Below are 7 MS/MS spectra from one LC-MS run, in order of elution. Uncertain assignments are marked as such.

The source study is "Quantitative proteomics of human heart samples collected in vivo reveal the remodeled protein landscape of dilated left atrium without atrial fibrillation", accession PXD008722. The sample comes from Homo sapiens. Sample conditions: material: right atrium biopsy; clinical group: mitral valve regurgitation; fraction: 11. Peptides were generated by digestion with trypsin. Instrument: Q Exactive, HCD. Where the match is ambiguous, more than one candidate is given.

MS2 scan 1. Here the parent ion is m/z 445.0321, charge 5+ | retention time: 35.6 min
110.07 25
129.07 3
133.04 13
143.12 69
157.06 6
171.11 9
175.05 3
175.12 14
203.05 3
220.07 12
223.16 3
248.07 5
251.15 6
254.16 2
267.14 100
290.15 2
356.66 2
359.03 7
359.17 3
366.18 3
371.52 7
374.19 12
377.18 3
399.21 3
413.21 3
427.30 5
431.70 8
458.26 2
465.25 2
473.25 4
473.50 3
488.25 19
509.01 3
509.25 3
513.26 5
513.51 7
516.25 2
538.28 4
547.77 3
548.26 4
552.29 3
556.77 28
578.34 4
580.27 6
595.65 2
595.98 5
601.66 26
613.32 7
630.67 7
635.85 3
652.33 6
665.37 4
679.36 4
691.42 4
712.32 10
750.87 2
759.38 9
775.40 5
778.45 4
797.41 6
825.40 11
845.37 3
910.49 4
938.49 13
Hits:
1. GLC(cam)SPRPNILHLDVDSRDR at M+1: 99%
Measured neutral mass: 2220.124 Da (M+1 peak)
Annotation:
110.07 25 imm(H)
129.07 3 ?
133.04 13 imm(C(cam))
143.12 69 a2
157.06 6 ?
171.11 9 b2
175.05 3 ?
175.12 14 y1
203.05 3 ?
220.07 12 int(C(cam)S-CO)
223.16 3 int(LH-CO)
248.07 5 int(C(cam)S)
251.15 6 int(LH)
254.16 2 int(PR)
267.14 100 y4 2+
290.15 2 y2
356.66 2 ?
359.03 7 ?
359.17 3 int(DSR)
366.18 3 int(HLD)
371.52 7 y9 3+
374.19 12 y6 2+
377.18 3 ?
399.21 3 ?
413.21 3 ?
427.30 5 ?
431.70 8 y7 2+
458.26 2 ?
465.25 2 int(PRPN)
473.25 4 ?
473.50 3 ?
488.25 19 y8 2+
509.01 3 ?
509.25 3 ?
513.26 5 ?
513.51 7 ?
516.25 2 y4-NH3
538.28 4 ?
547.77 3 y9-H2O 2+
548.26 4 y9-NH3 2+
552.29 3 ?
556.77 28 y9 2+
578.34 4 int(PRPNI)
580.27 6 ?
595.65 2 ?
595.98 5 ?
601.66 26 y15 3+
613.32 7 y10 2+
630.67 7 y16 3+
635.85 3 ?
652.33 6 ?
665.37 4 ?
679.36 4 ?
691.42 4 int(PRPNIL)
712.32 10 ?
750.87 2 ?
759.38 9 ?
775.40 5 y13 2+
778.45 4 ?
797.41 6 ?
825.40 11 ?
845.37 3 y7-NH3
910.49 4 ?
938.49 13 ?

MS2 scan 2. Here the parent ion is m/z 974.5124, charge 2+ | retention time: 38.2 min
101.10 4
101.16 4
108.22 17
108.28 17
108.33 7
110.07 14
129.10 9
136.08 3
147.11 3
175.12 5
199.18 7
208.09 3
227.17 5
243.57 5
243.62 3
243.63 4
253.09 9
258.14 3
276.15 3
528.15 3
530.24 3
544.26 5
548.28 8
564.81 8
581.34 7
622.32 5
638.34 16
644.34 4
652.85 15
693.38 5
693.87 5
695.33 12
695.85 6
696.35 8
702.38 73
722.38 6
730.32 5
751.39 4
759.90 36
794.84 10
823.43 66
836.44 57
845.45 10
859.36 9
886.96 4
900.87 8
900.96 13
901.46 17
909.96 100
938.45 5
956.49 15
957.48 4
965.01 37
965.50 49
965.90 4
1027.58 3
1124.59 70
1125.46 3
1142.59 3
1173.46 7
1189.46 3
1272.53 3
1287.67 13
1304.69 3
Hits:
1. ILSDDVPIRDYRIDEK at M+1: 99%
Measured neutral mass: 1947.010 Da (M+1 peak)
Annotation:
101.10 4 ?
101.16 4 ?
108.22 17 ?
108.28 17 ?
108.33 7 ?
110.07 14 ?
129.10 9 y1-H2O
136.08 3 imm(Y)
147.11 3 y1
175.12 5 ?
199.18 7 a2
208.09 3 ?
227.17 5 b2
243.57 5 ?
243.62 3 ?
243.63 4 ?
253.09 9 ?
258.14 3 y2-H2O
276.15 3 y2
528.15 3 ?
530.24 3 ?
544.26 5 b5
548.28 8 int(IRDY)
564.81 8 ?
581.34 7 ?
622.32 5 ?
638.34 16 ?
644.34 4 b11 2+
652.85 15 y10 2+
693.38 5 y11-H2O 2+
693.87 5 y11-NH3 2+
695.33 12 ?
695.85 6 ?
696.35 8 ?
702.38 73 y11 2+
722.38 6 b12 2+
730.32 5 ?
751.39 4 y12-NH3 2+
759.90 36 y12 2+
794.84 10 ?
823.43 66 y6
836.44 57 b14 2+
845.45 10 ?
859.36 9 ?
886.96 4 ?
900.87 8 ?
900.96 13 b15 2+
901.46 17 b15 2+ isotope
909.96 100 ?
938.45 5 y7
956.49 15 ?
957.48 4 ?
965.01 37 parent-H2O 2+
965.50 49 parent-NH3 2+
965.90 4 ?
1027.58 3 ?
1124.59 70 b10
1125.46 3 ?
1142.59 3 ?
1173.46 7 ?
1189.46 3 ?
1272.53 3 ?
1287.67 13 ?
1304.69 3 y10

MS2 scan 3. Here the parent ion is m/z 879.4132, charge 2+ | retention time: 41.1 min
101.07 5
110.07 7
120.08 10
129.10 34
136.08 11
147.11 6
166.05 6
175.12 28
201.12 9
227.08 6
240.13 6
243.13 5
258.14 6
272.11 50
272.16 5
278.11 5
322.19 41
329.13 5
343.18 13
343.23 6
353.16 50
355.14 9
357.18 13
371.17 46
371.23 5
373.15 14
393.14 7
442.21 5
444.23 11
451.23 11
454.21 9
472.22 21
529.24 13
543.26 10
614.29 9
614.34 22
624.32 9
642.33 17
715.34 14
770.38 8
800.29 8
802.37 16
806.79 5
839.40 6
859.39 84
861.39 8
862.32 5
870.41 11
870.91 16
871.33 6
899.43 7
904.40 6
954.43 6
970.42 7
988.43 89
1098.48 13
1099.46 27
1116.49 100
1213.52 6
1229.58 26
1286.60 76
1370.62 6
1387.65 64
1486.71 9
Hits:
1. C(pyrocam)KVTGLQEGSTYEFR: 75%
Measured neutral mass: 1756.812 Da
Annotation:
101.07 5 imm(Q)
110.07 7 ?
120.08 10 imm(F)
129.10 34 ?
136.08 11 imm(Y)
147.11 6 ?
166.05 6 ?
175.12 28 y1
201.12 9 int(VT)
227.08 6 ?
240.13 6 int(VTG-H2O)
243.13 5 ?
258.14 6 int(VTG)
272.11 50 b2
272.16 5 int(TGL)
278.11 5 ?
322.19 41 y2
329.13 5 ?
343.18 13 a3
343.23 6 ?
353.16 50 b3-H2O
355.14 9 ?
357.18 13 ?
371.17 46 b3
371.23 5 int(VTGL)
373.15 14 ?
393.14 7 ?
442.21 5 ?
444.23 11 a4
451.23 11 y3
454.21 9 b4-H2O
472.22 21 b4
529.24 13 b5
543.26 10 ?
614.29 9 y4
614.34 22 ?
624.32 9 b6-H2O
642.33 17 b6
715.34 14 y5
770.38 8 b7
800.29 8 ?
802.37 16 y6
806.79 5 ?
839.40 6 ?
859.39 84 y7
861.39 8 ?
862.32 5 ?
870.41 11 parent-H2O 2+
870.91 16 parent-H2O 2+ isotope
871.33 6 ?
899.43 7 b8
904.40 6 ?
954.43 6 ?
970.42 7 y8-H2O
988.43 89 y8
1098.48 13 y9-H2O
1099.46 27 y9-NH3
1116.49 100 y9
1213.52 6 ?
1229.58 26 y10
1286.60 76 y11
1370.62 6 y12-NH3
1387.65 64 y12
1486.71 9 y13

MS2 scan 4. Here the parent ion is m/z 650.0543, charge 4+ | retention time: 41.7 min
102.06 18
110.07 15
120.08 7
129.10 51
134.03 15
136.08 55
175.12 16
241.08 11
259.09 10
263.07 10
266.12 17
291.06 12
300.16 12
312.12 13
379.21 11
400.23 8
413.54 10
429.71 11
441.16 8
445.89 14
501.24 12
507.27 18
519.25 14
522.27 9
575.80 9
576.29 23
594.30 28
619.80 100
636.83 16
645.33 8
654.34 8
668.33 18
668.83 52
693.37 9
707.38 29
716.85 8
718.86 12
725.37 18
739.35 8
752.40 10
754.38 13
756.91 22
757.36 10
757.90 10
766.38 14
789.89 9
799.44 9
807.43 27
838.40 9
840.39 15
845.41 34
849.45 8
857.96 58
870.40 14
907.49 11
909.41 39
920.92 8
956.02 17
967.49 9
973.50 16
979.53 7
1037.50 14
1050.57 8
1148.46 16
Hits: no reliable match
Measured neutral mass: 2596.188 Da

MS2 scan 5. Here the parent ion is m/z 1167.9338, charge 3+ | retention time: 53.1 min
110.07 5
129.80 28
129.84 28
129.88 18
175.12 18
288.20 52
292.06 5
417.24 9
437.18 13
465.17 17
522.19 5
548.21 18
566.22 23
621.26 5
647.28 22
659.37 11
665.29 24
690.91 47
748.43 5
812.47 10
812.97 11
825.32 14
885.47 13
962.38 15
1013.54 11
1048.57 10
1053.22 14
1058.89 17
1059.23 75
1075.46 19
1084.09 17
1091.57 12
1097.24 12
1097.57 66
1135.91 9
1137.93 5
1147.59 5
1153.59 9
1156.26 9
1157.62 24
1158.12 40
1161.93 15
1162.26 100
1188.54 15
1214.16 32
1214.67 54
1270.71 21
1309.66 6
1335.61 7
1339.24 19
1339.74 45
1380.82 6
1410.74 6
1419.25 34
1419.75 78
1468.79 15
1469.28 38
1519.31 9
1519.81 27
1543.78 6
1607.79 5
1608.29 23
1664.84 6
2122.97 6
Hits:
1. PDDHTVC(cam)HLLFANQTEKDILLRPELEELR: 98%
Measured neutral mass: 3500.780 Da
Cleavage: one end was not made by the enzyme
Annotation:
110.07 5 imm(H)
129.80 28 ?
129.84 28 ?
129.88 18 ?
175.12 18 y1
288.20 52 y2
292.06 5 ?
417.24 9 y3
437.18 13 a4
465.17 17 b4
522.19 5 ?
548.21 18 b5-H2O
566.22 23 b5
621.26 5 ?
647.28 22 b6-H2O
659.37 11 y5
665.29 24 b6
690.91 47 y11 2+
748.43 5 y12 2+
812.47 10 y13 2+
812.97 11 y13 2+ isotope
825.32 14 b7
885.47 13 y7
962.38 15 b8
1013.54 11 ?
1048.57 10 y17 2+
1053.22 14 ?
1058.89 17 y26 3+
1059.23 75 ?
1075.46 19 b9
1084.09 17 y18 2+
1091.57 12 ?
1097.24 12 y27 3+
1097.57 66 ?
1135.91 9 ?
1137.93 5 ?
1147.59 5 ?
1153.59 9 ?
1156.26 9 ?
1157.62 24 y19 2+
1158.12 40 y19 2+ isotope
1161.93 15 parent-H2O 3+
1162.26 100 parent-NH3 3+
1188.54 15 b10
1214.16 32 y20 2+
1214.67 54 y20 2+ isotope
1270.71 21 y21 2+
1309.66 6 ?
1335.61 7 b11
1339.24 19 y22 2+
1339.74 45 y22 2+ isotope
1380.82 6 y11
1410.74 6 y23-NH3 2+
1419.25 34 y23 2+
1419.75 78 y23 2+ isotope
1468.79 15 y24 2+
1469.28 38 y24 2+ isotope
1519.31 9 y25 2+
1519.81 27 y25 2+ isotope
1543.78 6 ?
1607.79 5 b27 2+
1608.29 23 ?
1664.84 6 ?
2122.97 6 ?

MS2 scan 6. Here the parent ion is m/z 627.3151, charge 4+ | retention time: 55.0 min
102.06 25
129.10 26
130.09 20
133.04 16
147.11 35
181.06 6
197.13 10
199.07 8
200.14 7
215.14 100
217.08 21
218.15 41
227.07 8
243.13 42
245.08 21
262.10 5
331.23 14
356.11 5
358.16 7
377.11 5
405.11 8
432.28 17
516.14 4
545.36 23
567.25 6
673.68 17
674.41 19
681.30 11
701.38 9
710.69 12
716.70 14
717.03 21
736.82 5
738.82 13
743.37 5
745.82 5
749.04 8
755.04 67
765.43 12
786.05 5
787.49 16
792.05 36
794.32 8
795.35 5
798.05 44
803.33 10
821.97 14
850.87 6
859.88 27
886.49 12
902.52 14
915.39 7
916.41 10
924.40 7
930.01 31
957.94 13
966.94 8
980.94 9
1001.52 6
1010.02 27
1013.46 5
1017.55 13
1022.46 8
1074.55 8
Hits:
1. LEDEC(cam)SELKRDIDDLELTLAK at M+1: 99%
Measured neutral mass: 2505.231 Da (M+1 peak)
Annotation:
102.06 25 imm(E)
129.10 26 y1-H2O
130.09 20 y1-NH3
133.04 16 imm(C(cam))
147.11 35 y1
181.06 6 ?
197.13 10 ?
199.07 8 int(SE-H2O)
200.14 7 y2-H2O
215.14 100 a2
217.08 21 int(SE)
218.15 41 y2
227.07 8 int(ED-H2O)
243.13 42 b2
245.08 21 int(ED)
262.10 5 ?
331.23 14 y3
356.11 5 ?
358.16 7 b3
377.11 5 int(EC(cam)S)
405.11 8 int(DEC(cam))
432.28 17 y4
516.14 4 ?
545.36 23 y5
567.25 6 ?
673.68 17 y17 3+
674.41 19 y6
681.30 11 ?
701.38 9 y12 2+
710.69 12 ?
716.70 14 y18 3+
717.03 21 y18 3+ isotope
736.82 5 ?
738.82 13 ?
743.37 5 ?
745.82 5 ?
749.04 8 ?
755.04 67 y19 3+
765.43 12 y13 2+
786.05 5 ?
787.49 16 y7
792.05 36 ?
794.32 8 ?
795.35 5 ?
798.05 44 y20 3+
803.33 10 ?
821.97 14 y14 2+
850.87 6 b14-H2O 2+
859.88 27 b14 2+
886.49 12 y15 2+
902.52 14 y8
915.39 7 ?
916.41 10 b15 2+
924.40 7 ?
930.01 31 y16 2+
957.94 13 ?
966.94 8 ?
980.94 9 b16 2+
1001.52 6 y17-NH3 2+
1010.02 27 y17 2+
1013.46 5 ?
1017.55 13 y9
1022.46 8 ?
1074.55 8 y18 2+

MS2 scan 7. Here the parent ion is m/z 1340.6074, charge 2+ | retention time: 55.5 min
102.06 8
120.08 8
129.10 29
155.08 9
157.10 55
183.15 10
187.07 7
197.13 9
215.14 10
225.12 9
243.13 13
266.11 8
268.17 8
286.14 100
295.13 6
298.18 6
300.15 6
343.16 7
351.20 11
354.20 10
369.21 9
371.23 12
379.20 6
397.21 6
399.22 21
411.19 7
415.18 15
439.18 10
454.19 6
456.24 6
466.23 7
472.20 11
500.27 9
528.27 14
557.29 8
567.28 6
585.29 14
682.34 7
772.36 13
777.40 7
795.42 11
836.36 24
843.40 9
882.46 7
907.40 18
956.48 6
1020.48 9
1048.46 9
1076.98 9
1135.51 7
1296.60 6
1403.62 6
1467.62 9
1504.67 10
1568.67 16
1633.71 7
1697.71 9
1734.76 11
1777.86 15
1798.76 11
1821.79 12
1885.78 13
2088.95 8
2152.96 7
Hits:
1. GVEIEGPLSTETNW(diox)DIAHM(ox)ISGFE: 85%
Measured neutral mass: 2679.200 Da
Annotation:
102.06 8 imm(E)
120.08 8 imm(F)
129.10 29 a2
155.08 9 int(GP)
157.10 55 b2
183.15 10 ?
187.07 7 int(EG)
197.13 9 ?
215.14 10 int(EI-CO)
225.12 9 int(EI-H2O)
243.13 13 int(EI)
266.11 8 ?
268.17 8 int(GPL)
286.14 100 b3
295.13 6 y2
298.18 6 int(PLS)
300.15 6 int(IEG)
343.16 7 ?
351.20 11 ?
354.20 10 ?
369.21 9 ?
371.23 12 a4
379.20 6 ?
397.21 6 int(IEGP)
399.22 21 b4
411.19 7 ?
415.18 15 ?
439.18 10 y4
454.19 6 ?
456.24 6 ?
466.23 7 ?
472.20 11 ?
500.27 9 a5
528.27 14 b5
557.29 8 a6
567.28 6 b6-H2O
585.29 14 b6
682.34 7 b7
772.36 13 y7-CH4SO
777.40 7 ?
795.42 11 b8
836.36 24 y7
843.40 9 y8-CH4SO
882.46 7 b9
907.40 18 y8
956.48 6 y9-CH4SO
1020.48 9 y9
1048.46 9 y18 2+
1076.98 9 y19 2+
1135.51 7 y10
1296.60 6 ?
1403.62 6 y12-CH4SO
1467.62 9 y12
1504.67 10 y13-CH4SO
1568.67 16 y13
1633.71 7 y14-CH4SO
1697.71 9 y14
1734.76 11 y15-CH4SO
1777.86 15 ?
1798.76 11 y15
1821.79 12 y16-CH4SO
1885.78 13 y16
2088.95 8 y19-CH4SO
2152.96 7 y19